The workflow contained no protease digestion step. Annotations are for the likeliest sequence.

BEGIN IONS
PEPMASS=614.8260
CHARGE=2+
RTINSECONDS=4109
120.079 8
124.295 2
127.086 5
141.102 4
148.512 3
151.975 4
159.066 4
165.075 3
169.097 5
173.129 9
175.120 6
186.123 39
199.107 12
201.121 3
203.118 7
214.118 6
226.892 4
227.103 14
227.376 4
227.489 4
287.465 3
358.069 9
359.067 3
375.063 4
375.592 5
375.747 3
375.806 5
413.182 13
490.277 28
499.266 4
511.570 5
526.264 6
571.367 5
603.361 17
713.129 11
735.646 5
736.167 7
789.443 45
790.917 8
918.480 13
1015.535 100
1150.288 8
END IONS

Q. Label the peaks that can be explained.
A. 175.120 = y1 +R, 490.277 = y4 +PFA, 603.361 = y5 +L, 789.443 = y6 +W, 918.480 = y7 +E, 1015.535 = y8 +P, 214.118 = b2 +NV, 499.266 = y8-H2O^2+, 186.123 = a2, 199.107 = internal-PE-CO, 227.103 = internal-PE, 413.182 = internal-PEW, 526.264 = internal-PEWL, 120.079 = immonium F

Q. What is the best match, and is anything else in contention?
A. NVPEWLPFAR
Confidence: 0.99